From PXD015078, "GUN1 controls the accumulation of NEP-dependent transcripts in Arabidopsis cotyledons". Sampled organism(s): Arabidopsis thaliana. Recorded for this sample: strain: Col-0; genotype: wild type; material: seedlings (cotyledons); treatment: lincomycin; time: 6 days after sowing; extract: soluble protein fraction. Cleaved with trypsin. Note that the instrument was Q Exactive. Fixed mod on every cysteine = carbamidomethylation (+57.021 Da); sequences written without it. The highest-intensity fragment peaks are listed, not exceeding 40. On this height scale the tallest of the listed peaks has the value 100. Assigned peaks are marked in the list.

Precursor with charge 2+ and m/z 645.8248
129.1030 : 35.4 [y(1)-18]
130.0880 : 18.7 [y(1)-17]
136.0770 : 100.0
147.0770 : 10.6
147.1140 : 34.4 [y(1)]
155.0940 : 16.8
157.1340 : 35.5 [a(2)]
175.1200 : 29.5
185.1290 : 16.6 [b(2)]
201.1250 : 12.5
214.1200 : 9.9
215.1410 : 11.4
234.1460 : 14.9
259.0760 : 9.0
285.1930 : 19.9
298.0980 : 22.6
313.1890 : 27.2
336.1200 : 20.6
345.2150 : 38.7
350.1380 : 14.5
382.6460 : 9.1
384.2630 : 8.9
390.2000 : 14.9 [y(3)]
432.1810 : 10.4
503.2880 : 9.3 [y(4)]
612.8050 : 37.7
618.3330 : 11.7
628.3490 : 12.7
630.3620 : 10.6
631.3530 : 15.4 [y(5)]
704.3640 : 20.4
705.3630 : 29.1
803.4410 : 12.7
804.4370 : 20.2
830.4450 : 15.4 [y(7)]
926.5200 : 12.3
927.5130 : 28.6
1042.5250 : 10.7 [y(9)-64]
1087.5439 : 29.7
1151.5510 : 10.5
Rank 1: AIEM(+15.99)AQQINEK
Confidence: very strong
Modifications: oxidation on M4
Calculated monoisotopic mass: 1289.6286 Da
Error: +5.0 ppm
Matched intensity: 25%
Bond coverage: 6 of 10
Measured neutral mass: 1289.635 Da
Order taken from the database: A1-I2, E3-M4, A5-Q6, N9-E10